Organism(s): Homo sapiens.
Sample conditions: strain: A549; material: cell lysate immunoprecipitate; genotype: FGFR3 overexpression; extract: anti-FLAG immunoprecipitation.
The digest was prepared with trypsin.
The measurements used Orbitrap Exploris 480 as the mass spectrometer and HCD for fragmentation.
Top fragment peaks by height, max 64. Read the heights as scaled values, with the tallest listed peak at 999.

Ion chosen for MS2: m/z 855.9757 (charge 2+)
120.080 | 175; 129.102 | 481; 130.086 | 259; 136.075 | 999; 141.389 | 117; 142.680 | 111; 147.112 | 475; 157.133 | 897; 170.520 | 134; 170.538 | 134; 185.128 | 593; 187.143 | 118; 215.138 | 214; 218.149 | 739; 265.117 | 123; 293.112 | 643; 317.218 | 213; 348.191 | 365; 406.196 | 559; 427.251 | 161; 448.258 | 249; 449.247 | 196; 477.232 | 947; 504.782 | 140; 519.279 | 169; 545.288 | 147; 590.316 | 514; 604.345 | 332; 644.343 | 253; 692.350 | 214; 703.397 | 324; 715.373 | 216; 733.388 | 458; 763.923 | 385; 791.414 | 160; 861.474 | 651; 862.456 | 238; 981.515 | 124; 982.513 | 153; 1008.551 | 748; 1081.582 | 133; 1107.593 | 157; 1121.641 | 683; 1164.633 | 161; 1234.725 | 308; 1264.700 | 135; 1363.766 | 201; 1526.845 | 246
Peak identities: y1 +K (147.112); y2 +A (218.149); y3 +V (317.218); y4 +M (448.258); y6 +GV (604.345); y7 +E (733.388); y8 +K (861.474); y9 +F (1008.551); y9++ (504.782); y10 +L (1121.641); y11 +L (1234.725); y12 +E (1363.766); y13 +Y (1526.845); y13++ (763.923); b2 +AI (185.128); b3 +Y (348.191); b4 +E (477.232); b5 +L (590.316); b6 +L (703.397); b9 +FKE (1107.593); b10 +G (1164.633); y1-H2O (129.102); y1-NH3 (130.086); y7-H2O (715.373); a2 (157.133); int YE-CO (265.117); int YE (293.112); int IYE (406.196); int IYEL (519.279); F immonium (120.080); Y immonium (136.075)
Best hit: AIYELLFKEGVMVAK
Confidence: high, 99%
Modifications: none
Chemical formula: C81H131N17O21S
Calculated mass: 1709.9426 Da
Protein: Small ribosomal subunit protein eS10 (RPS10, P46783)